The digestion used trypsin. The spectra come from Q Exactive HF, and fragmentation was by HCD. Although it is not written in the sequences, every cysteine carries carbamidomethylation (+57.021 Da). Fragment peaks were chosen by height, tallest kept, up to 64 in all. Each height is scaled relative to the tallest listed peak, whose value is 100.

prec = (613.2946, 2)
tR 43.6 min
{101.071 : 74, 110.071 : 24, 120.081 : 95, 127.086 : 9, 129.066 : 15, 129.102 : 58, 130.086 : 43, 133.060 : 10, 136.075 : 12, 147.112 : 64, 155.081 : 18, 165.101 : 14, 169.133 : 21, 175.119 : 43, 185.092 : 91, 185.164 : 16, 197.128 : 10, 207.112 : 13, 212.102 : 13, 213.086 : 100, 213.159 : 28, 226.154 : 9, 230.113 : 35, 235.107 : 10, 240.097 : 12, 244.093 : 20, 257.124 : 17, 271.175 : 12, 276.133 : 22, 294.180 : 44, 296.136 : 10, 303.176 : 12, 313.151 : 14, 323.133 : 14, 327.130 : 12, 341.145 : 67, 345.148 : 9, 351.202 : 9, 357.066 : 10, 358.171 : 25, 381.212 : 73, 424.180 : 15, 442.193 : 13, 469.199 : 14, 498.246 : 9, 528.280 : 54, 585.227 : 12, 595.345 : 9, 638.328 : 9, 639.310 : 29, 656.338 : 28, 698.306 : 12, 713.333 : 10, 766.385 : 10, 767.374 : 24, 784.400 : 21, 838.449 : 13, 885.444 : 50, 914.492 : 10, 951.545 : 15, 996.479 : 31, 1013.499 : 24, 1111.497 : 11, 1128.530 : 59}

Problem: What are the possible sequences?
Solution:
  PDQTQQFSFK | 0.99

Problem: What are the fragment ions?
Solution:
Q immonium: 101.071
F immonium: 120.081
y1-H2O: 129.102
y1-NH3: 130.086
y1: 147.112
a2: 185.092
FS-CO internal: 207.112
QT-H2O internal: 212.102
b2: 213.086
QT internal: 230.113
FS internal: 235.107
DQ internal: 244.093
QQ internal: 257.124
QF internal: 276.133
y2: 294.180
a3: 313.151
b3-H2O: 323.133
b3: 341.145
QTQ internal: 358.171
y3: 381.212
b4-H2O: 424.180
b4: 442.193
y8-H2O++: 498.246
y4: 528.280
y5-H2O: 638.328
y5-NH3: 639.310
y5: 656.338
b6: 698.306
y6-H2O: 766.385
y6-NH3: 767.374
y6: 784.400
y7: 885.444
y8-NH3: 996.479
y8: 1013.499
y9-NH3: 1111.497
y9: 1128.530

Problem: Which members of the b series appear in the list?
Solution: b2, b3, b4 and b6.

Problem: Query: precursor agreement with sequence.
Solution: Error -2.3 ppm vs. calculated m/z 613.2960.

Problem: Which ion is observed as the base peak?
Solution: m/z 213.086: b2, the first 2 residues (PD), charge 1+.